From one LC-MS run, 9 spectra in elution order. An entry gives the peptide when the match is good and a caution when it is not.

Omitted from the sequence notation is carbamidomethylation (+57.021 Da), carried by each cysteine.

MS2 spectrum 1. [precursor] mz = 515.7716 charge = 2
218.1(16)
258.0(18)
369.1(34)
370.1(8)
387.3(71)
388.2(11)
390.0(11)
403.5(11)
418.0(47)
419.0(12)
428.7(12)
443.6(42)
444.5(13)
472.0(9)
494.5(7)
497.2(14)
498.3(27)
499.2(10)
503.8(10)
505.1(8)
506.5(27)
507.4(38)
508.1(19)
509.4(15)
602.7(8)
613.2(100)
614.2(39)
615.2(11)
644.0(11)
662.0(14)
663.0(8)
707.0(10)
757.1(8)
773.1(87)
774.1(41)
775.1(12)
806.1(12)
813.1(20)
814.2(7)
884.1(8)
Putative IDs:
1. SGICPQAVAK [98%]
Modified residues: only the fixed ones; Formula: C43H75N13O14S; Calculated mass: 1029.5277 Da; Order not fixed by the main ion series: P5-V8, A9-K10
Peaks accounted for:
218.1(16) = y2
258.0(18) = b3
369.1(34) = unknown
370.1(8) = unknown
387.3(71) = y7(2+)
388.2(11) = unknown
390.0(11) = a4
403.5(11) = unknown
418.0(47) = b4
419.0(12) = b4 13C
428.7(12) = unknown
443.6(42) = y8(2+)
444.5(13) = unknown
472.0(9) = y9(2+)
494.5(7) = unknown
497.2(14) = b5-H2O
498.3(27) = unknown
499.2(10) = unknown
503.8(10) = unknown
505.1(8) = unknown
506.5(27) = precursor-H2O(2+)
507.4(38) = unknown
508.1(19) = unknown
509.4(15) = unknown
602.7(8) = unknown
613.2(100) = y6
614.2(39) = y6 13C
615.2(11) = unknown
644.0(11) = unknown
662.0(14) = unknown
663.0(8) = unknown
707.0(10) = unknown
757.1(8) = unknown
773.1(87) = y7
774.1(41) = y7 13C
775.1(12) = unknown
806.1(12) = unknown
813.1(20) = b8
814.2(7) = b8 13C
884.1(8) = unknown

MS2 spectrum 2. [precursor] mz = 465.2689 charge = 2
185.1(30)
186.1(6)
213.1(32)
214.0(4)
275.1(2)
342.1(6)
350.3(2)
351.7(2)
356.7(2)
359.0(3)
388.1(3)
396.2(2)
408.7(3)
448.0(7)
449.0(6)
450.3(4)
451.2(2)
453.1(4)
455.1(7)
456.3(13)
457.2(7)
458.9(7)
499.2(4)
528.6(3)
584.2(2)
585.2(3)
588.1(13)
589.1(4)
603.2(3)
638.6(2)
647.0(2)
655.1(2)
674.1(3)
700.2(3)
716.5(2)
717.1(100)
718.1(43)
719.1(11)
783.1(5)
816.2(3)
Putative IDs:
1. LVEEALQK [95%]
Modified residues: none; Formula: C41H72N10O14; Calculated mass: 928.5229 Da; Order not fixed by the main ion series: E4-A5
Peaks accounted for:
185.1(30) = a2
186.1(6) = unknown
213.1(32) = b2
214.0(4) = unknown
275.1(2) = y2
342.1(6) = b3
350.3(2) = unknown
351.7(2) = unknown
356.7(2) = unknown
359.0(3) = unknown
388.1(3) = y3
396.2(2) = unknown
408.7(3) = y7(2+)
448.0(7) = unknown
449.0(6) = unknown
450.3(4) = unknown
451.2(2) = unknown
453.1(4) = b4-H2O
455.1(7) = unknown
456.3(13) = precursor-H2O(2+)
457.2(7) = unknown
458.9(7) = unknown
499.2(4) = unknown
528.6(3) = unknown
584.2(2) = unknown
585.2(3) = unknown
588.1(13) = y5
589.1(4) = y5 13C
603.2(3) = unknown
638.6(2) = unknown
647.0(2) = unknown
655.1(2) = b6
674.1(3) = unknown
700.2(3) = y6-NH3
716.5(2) = unknown
717.1(100) = y6
718.1(43) = y6 13C
719.1(11) = unknown
783.1(5) = b7
816.2(3) = y7

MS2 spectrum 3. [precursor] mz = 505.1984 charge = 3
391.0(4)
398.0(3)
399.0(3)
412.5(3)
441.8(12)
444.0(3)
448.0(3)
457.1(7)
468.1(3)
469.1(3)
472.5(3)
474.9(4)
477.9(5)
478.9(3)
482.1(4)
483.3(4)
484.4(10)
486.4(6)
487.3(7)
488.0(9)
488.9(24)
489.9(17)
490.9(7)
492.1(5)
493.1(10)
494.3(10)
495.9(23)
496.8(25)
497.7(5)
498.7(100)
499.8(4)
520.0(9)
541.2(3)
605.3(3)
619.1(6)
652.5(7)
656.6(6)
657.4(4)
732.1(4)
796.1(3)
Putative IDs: unassigned

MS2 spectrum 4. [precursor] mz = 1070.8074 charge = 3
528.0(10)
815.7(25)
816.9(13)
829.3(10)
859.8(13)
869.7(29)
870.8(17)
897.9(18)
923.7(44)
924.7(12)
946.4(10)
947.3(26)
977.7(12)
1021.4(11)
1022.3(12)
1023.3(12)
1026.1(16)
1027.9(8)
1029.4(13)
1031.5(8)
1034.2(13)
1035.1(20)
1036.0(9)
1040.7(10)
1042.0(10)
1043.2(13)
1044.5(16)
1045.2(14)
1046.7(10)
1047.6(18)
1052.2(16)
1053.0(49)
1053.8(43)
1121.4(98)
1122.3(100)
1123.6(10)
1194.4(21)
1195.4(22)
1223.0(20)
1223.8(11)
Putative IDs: unidentified

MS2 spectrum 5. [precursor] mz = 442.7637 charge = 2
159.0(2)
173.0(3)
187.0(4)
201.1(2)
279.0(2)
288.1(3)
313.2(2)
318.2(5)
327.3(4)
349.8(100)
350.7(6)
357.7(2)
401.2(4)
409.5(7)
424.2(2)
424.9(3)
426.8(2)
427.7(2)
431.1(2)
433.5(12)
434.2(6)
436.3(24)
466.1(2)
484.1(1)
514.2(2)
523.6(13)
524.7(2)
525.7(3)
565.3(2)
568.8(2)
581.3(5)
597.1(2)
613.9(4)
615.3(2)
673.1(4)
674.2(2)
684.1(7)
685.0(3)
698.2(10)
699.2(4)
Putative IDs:
1. DAPSLLLR [50%]
Peaks accounted for:
159.0(2) = unknown
173.0(3) = unknown
187.0(4) = b2
201.1(2) = unknown
279.0(2) = unknown
288.1(3) = y2
313.2(2) = unknown
318.2(5) = unknown
327.3(4) = unknown
349.8(100) = y6(2+)
350.7(6) = unknown
357.7(2) = unknown
401.2(4) = y3
409.5(7) = unknown
424.2(2) = unknown
424.9(3) = unknown
426.8(2) = unknown
427.7(2) = unknown
431.1(2) = unknown
433.5(12) = precursor-H2O(2+)
434.2(6) = unknown
436.3(24) = unknown
466.1(2) = unknown
484.1(1) = unknown
514.2(2) = unknown
523.6(13) = unknown
524.7(2) = unknown
525.7(3) = unknown
565.3(2) = unknown
568.8(2) = unknown
581.3(5) = unknown
597.1(2) = b6
613.9(4) = unknown
615.3(2) = unknown
673.1(4) = unknown
674.2(2) = unknown
684.1(7) = unknown
685.0(3) = unknown
698.2(10) = y6
699.2(4) = y6 13C

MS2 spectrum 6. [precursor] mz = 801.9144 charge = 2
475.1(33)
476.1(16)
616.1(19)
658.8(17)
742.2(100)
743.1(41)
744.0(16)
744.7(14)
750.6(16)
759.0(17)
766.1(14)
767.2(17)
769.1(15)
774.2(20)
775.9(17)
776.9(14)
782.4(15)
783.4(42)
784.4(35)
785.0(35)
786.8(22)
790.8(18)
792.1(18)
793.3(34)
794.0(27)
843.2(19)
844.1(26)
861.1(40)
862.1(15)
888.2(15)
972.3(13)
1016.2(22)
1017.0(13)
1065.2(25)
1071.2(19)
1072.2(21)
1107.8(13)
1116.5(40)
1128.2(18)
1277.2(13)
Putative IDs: unknown

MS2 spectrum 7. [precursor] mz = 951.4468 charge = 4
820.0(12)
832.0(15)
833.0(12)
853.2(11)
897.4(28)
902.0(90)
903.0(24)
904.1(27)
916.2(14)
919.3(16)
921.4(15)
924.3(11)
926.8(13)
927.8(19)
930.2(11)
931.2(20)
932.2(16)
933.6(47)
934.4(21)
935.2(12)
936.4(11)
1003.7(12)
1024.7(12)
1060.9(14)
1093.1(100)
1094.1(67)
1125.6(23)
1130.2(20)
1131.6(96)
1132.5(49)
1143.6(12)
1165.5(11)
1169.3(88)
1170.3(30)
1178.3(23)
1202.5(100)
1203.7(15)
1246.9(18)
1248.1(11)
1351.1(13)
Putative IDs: unassigned

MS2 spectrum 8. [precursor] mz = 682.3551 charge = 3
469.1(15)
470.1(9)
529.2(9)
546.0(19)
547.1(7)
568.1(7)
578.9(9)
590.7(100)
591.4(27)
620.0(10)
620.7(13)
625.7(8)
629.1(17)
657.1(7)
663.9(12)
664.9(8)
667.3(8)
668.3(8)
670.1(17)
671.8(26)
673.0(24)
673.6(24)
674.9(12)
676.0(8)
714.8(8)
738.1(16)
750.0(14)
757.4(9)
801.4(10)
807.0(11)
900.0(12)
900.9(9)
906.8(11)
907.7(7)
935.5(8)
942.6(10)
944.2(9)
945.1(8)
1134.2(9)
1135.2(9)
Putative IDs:
1. TTADTAGNVLLVTIEGNEAR [70%]
Peaks accounted for:
469.1(15) = unknown
470.1(9) = unknown
529.2(9) = b11(2+)
546.0(19) = y5
547.1(7) = y5 13C
568.1(7) = unknown
578.9(9) = b12(2+)
590.7(100) = unknown
591.4(27) = unknown
620.0(10) = unknown
620.7(13) = unknown
625.7(8) = unknown
629.1(17) = b13(2+)
657.1(7) = unknown
663.9(12) = unknown
664.9(8) = unknown
667.3(8) = unknown
668.3(8) = unknown
670.1(17) = unknown
671.8(26) = unknown
673.0(24) = unknown
673.6(24) = unknown
674.9(12) = y6
676.0(8) = unknown
714.8(8) = unknown
738.1(16) = unknown
750.0(14) = unknown
757.4(9) = unknown
801.4(10) = unknown
807.0(11) = unknown
900.0(12) = unknown
900.9(9) = unknown
906.8(11) = unknown
907.7(7) = unknown
935.5(8) = unknown
942.6(10) = unknown
944.2(9) = b10
945.1(8) = unknown
1134.2(9) = unknown
1135.2(9) = unknown

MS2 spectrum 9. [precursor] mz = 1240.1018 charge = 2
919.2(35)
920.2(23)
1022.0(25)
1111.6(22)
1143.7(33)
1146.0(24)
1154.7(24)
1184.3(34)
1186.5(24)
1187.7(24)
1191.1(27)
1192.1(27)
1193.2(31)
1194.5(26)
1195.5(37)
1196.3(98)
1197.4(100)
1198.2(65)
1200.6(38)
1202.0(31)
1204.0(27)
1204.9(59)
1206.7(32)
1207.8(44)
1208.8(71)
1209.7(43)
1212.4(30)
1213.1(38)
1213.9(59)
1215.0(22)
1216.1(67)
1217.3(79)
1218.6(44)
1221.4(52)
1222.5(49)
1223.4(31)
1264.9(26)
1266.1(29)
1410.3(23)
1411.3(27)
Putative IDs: no reliable match

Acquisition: Cleaved with trypsin. Peptides were fragmented with CID. Low-resolution MS/MS; allow 0.5 m/z on fragment masses.